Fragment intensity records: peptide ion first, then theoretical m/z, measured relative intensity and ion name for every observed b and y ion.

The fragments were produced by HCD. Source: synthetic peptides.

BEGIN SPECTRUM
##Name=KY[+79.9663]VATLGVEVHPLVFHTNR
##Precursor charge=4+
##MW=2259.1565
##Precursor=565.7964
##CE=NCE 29
264.138	90 <y4 2+>
374.205	100 <y9 3+>
387.206	30 <y6 2+>
390.210	200 <y3>
407.199	90 <b7 2+>
450.242	80 <y11 3+>
456.733	40 <b8 2+>
471.200	40 <b3>
483.265	160 <y12 3+>
492.275	519 <y8 2+>
502.272	260 <y13 3+>
521.254	30 <b9 2+>
527.268	170 <y4>
539.967	100 <y14 3+>
542.237	240 <b4>
560.804	480 <y9 2+>
610.338	270 <y10 2+>
624.325	30 <b16 3+>
639.318	110 <b11 2+>
643.285	569 <b5>
674.337	160 <y5>
674.860	460 <y11 2+>
724.394	180 <y12 2+>
744.387	140 <b13 2+>
752.905	999 <y13 2+>
756.369	120 <b6>
773.405	80 <y6>
793.921	150 <b14 2+>
809.447	240 <y14 2+>
813.391	460 <b7>
859.970	30 <y15 2+>
867.455	80 <b15 2+>
886.489	50 <y7>
912.459	90 <b8>
983.542	639 <y8>
1041.502	140 <b9>
1120.601	40 <y9>
1140.570	80 <b10>
END SPECTRUM

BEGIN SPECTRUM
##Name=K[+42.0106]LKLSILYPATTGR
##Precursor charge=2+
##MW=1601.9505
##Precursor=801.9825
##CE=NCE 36
175.119	90 <y1>
232.140	20 <y2>
284.197	310 <b2>
333.188	20 <y3>
412.292	60 <b3>
434.236	30 <y4>
525.376	200 <b4>
602.326	549 <y6>
612.408	80 <b5>
660.388	30 <y12 2+>
725.492	20 <b6>
765.389	430 <y7>
878.473	509 <y8>
991.557	300 <y9>
1001.639	30 <b8>
1078.589	999 <y10>
1191.673	759 <y11>
1319.768	310 <y12>
1432.852	30 <y13>
END SPECTRUM

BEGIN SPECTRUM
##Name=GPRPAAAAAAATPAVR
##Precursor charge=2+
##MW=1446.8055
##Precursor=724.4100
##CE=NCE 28
155.081	70 <b2>
175.119	669 <y1>
274.187	20 <y2>
311.183	999 <b3>
382.214	110 <b9 2+>
417.733	130 <b10 2+>
442.277	150 <y4>
453.251	140 <b11 2+>
503.775	100 <b12 2+>
569.322	80 <y13 2+>
587.820	60 <b14 2+>
614.362	90 <y6>
621.347	30 <b7>
647.373	270 <y14 2+>
685.399	90 <y7>
692.384	50 <b8>
695.899	90 <y15 2+>
756.436	130 <y8>
763.421	70 <b9>
827.473	210 <y9>
834.458	70 <b10>
898.510	150 <y10>
905.495	140 <b11>
969.548	90 <y11>
1006.543	360 <b12>
1040.585	40 <y12>
1137.637	989 <y13>
1174.633	80 <b14>
1273.701	320 <b15>
END SPECTRUM

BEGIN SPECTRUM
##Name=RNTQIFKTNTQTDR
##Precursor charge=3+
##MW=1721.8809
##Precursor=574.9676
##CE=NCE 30
175.119	305 <y1>
250.632	102 <b4 2+>
307.174	51 <b5 2+>
372.199	34 <b3>
391.194	119 <y3>
418.199	51 <y7 2+>
482.246	186 <y8 2+>
495.280	322 <b8 2+>
500.258	491 <b4>
519.252	186 <y4>
552.301	102 <b9 2+>
555.781	85 <y9 2+>
613.342	762 <b5>
620.300	339 <y5>
734.343	491 <y6>
760.410	830 <b6>
774.892	203 <b13 2+>
783.897	34 <y13 2+>
835.390	999 <y7>
888.505	220 <b7>
963.485	254 <y8>
1110.554	102 <y9>
END SPECTRUM

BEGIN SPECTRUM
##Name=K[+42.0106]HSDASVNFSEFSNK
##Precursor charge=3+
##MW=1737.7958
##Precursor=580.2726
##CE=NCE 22
147.113	30 <y1>
261.156	50 <y2>
308.172	30 <b2>
334.654	60 <b6 2+>
348.188	110 <y3>
356.169	30 <y6 2+>
384.188	140 <b7 2+>
429.703	190 <y7 2+>
441.209	330 <b8 2+>
486.725	230 <y8 2+>
495.256	300 <y4>
510.231	20 <b4>
514.743	340 <b9 2+>
536.259	100 <y9 2+>
558.259	80 <b10 2+>
581.268	120 <b5>
622.781	40 <b11 2+>
624.299	420 <y5>
668.300	589 <b6>
696.315	20 <b12 2+>
711.331	999 <y6>
767.368	450 <b7>
858.399	480 <y7>
881.411	549 <b8>
972.442	549 <y8>
1028.480	40 <b9>
1244.554	20 <b11>
END SPECTRUM

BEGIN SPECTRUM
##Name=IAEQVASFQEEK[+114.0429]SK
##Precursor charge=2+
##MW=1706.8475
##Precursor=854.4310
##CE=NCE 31
147.113	20 <y1>
185.128	220 <b2>
234.145	80 <y2>
314.171	150 <b3>
442.230	240 <b4>
476.283	170 <y3>
541.298	160 <b5>
548.767	20 <y8 2+>
605.325	130 <y4>
612.335	60 <b6>
633.820	20 <y10 2+>
697.849	30 <y11 2+>
734.368	190 <y5>
762.370	50 <y12 2+>
797.889	30 <y13 2+>
862.427	180 <y6>
1009.495	280 <y7>
1096.527	619 <y8>
1167.564	999 <y9>
1266.632	350 <y10>
1394.691	70 <y11>
1523.734	40 <y12>
END SPECTRUM

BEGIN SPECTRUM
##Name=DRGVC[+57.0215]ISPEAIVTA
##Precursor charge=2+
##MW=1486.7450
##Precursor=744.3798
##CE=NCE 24
191.103	410 <y2>
290.171	160 <y3>
403.255	20 <y4>
428.225	40 <b4>
507.737	110 <b9 2+>
543.256	969 <b10 2+>
588.256	20 <b5>
599.798	999 <b11 2+>
649.332	460 <b12 2+>
699.856	450 <b13 2+>
701.340	160 <b6>
787.420	40 <y8>
788.372	190 <b7>
1014.467	60 <b9>
1085.504	340 <b10>
1198.589	420 <b11>
1297.657	190 <b12>
END SPECTRUM

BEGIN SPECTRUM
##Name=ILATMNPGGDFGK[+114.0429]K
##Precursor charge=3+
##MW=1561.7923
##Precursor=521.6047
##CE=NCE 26
147.113	120 <y1>
227.175	519 <b2>
297.174	80 <y4 2+>
298.213	80 <b3>
354.687	60 <y5 2+>
399.260	70 <b4>
446.272	250 <y3>
460.235	999 <y8 2+>
517.257	200 <y9 2+>
530.301	40 <b5>
582.777	80 <y10 2+>
593.341	250 <y4>
633.301	110 <y11 2+>
644.344	290 <b6>
668.819	529 <y12 2+>
708.367	190 <y5>
725.361	270 <y13 2+>
765.389	330 <y6>
822.410	260 <y7>
919.463	699 <y8>
970.466	40 <b10>
1033.506	90 <y9>
END SPECTRUM

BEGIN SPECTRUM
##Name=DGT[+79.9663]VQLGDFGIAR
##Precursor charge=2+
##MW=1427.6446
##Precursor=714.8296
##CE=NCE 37
173.056	30 <b2>
175.119	260 <y1>
246.156	110 <y2>
354.070	200 <b3>
359.240	30 <y3>
368.193	30 <y7 2+>
416.262	120 <y4>
563.330	939 <y5>
678.357	70 <y6>
735.378	999 <y7>
848.462	949 <y8>
976.521	889 <y9>
1075.589	170 <y10>
END SPECTRUM

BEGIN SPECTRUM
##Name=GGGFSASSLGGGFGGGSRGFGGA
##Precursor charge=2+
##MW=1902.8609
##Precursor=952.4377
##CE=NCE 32
172.072	30 <b3>
204.098	10 <y3>
319.140	40 <b4>
406.172	90 <b5>
477.209	70 <b6>
564.241	20 <b7>
564.289	20 <y6>
627.305	10 <y15 2+>
651.321	30 <y7>
708.342	70 <y8>
764.357	20 <b9>
765.364	90 <y9>
822.385	280 <y10>
969.454	120 <y11>
1026.475	160 <y12>
1083.497	280 <y13>
1140.518	999 <y14>
1253.602	290 <y15>
1340.634	330 <y16>
1427.666	440 <y17>
1496.688	20 <b18>
1498.703	130 <y18>
1585.735	90 <y19>
END SPECTRUM

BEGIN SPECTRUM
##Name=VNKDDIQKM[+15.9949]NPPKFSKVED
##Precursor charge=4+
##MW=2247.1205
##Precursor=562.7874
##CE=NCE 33
134.045	392 <y1>
214.119	518 <b2>
263.087	446 <y2>
286.637	71 <b5 2+>
342.214	54 <b3>
362.156	161 <y3>
362.679	36 <y6 2+>
426.727	54 <y7 2+>
475.253	161 <y8 2+>
479.247	71 <y12 3+>
490.251	125 <y4>
521.933	54 <y13 3+>
523.779	999 <y9 2+>
544.774	36 <b9 2+>
557.956	36 <b14 3+>
559.627	268 <y14 3+>
572.267	678 <b5>
577.283	339 <y5>
580.801	125 <y10 2+>
586.966	71 <b15 3+>
597.970	143 <y15 3+>
601.795	375 <b10 2+>
629.665	143 <b16 3+>
636.312	268 <y16 3+>
650.322	89 <b11 2+>
654.319	250 <y11 2+>
679.010	999 <y17 3+>
685.352	268 <b6>
717.025	999 <y18 3+>
718.366	446 <y12 2+>
724.351	392 <y6>
782.395	143 <y13 2+>
813.410	54 <b7>
838.937	125 <y14 2+>
852.446	143 <y7>
879.946	71 <b15 2+>
896.451	125 <y15 2+>
949.499	339 <y8>
953.964	196 <y16 2+>
1046.552	321 <y9>
1160.595	89 <y10>
1202.583	36 <b10>
END SPECTRUM